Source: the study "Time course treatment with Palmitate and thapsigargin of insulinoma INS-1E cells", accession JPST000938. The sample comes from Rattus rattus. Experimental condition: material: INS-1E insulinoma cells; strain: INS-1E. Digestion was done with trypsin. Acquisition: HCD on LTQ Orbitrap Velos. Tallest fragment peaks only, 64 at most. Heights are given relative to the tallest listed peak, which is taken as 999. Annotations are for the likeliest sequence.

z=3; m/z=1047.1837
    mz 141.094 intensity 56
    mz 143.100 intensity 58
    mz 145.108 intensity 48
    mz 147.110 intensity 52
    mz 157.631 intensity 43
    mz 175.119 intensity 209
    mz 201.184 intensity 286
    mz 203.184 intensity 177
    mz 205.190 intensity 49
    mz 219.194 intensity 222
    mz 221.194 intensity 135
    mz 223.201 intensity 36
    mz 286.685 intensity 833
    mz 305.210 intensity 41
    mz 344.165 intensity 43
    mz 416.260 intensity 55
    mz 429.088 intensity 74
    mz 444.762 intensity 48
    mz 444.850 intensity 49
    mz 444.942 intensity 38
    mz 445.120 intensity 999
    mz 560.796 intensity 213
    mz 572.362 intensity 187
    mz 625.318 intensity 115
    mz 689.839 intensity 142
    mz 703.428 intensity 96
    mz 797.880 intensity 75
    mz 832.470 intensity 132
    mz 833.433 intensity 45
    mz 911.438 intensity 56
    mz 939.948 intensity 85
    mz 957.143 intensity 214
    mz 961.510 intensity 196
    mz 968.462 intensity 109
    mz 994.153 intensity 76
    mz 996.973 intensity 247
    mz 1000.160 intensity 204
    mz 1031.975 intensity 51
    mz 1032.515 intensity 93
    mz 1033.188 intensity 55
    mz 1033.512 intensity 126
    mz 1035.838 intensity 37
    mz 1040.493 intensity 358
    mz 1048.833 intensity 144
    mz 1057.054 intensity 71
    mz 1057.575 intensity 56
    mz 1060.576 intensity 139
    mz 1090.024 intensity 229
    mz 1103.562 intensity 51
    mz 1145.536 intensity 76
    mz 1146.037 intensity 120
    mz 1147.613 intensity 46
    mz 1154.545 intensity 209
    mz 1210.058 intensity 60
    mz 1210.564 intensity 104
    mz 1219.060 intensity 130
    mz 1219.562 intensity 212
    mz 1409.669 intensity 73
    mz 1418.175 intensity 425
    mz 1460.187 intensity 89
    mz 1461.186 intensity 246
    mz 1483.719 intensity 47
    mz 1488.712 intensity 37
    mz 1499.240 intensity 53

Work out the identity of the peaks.
175.12 is y1, 416.26 is y3, 572.36 is y4, 286.69 is y4++, 560.80 is y9++, 625.32 is y10++, 689.84 is y11++, 797.88 is y13++, 911.44 is y16++, 939.95 is y17++, 968.46 is y18++, 996.97 is y19++, 1040.49 is y20++, 1090.02 is y21++, 1154.55 is y22++, 1219.06 is y23++, 957.14 is y24+++, 1000.16 is y25+++, 703.43 is b3, 832.47 is b4, 961.51 is b5, 1060.58 is b6, 1147.61 is b7, 833.43 is y6-NH3, 1032.52 is y8-NH3, 1103.56 is y9-NH3, 1031.98 is y20-NH3++, 1146.04 is y22-NH3++, 1210.06 is y23-H2O++, 1210.56 is y23-NH3++, 1418.18 is b24-NH3++, 305.21 is whole tag, 1219.56 is y23++ iso1

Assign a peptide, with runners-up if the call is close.
(+42.01)-VEK(+304.21)EEVSGGGGGISEEEAAQYDRQIR (prob. 0.99)